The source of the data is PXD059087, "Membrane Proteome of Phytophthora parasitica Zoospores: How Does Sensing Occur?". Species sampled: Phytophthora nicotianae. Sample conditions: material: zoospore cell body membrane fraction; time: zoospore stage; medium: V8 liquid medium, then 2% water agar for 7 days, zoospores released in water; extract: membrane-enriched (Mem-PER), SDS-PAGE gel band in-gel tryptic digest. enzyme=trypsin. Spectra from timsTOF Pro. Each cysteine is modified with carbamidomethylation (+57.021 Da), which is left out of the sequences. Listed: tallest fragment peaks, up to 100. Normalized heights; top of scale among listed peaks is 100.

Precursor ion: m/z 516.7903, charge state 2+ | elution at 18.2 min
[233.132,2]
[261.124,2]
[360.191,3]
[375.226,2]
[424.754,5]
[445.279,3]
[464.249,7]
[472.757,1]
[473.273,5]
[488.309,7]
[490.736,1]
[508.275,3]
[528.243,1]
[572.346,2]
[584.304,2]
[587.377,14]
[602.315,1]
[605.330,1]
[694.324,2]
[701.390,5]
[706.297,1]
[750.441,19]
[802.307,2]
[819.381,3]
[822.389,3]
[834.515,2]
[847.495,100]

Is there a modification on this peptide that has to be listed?
No.

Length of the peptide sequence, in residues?
9 residues long.

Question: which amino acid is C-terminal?
Lysine, i.e. K.

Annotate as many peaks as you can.
261.124 [internal PY] | 360.191 [internal PYV] | 375.226 [y3] | 472.757 [y8-17^2] | 488.309 [y4] | 508.275 [p-17^2] | 528.243 [b5-17] | 572.346 [internal PYVIV] | 587.377 [y5] | 701.390 [internal PYVIVE] | 750.441 [y6] | 847.495 [y7]

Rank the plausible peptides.
* ANPYVIVEK	99%

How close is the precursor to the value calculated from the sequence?
theoretical_mz=516.7898; error=+0.9 ppm.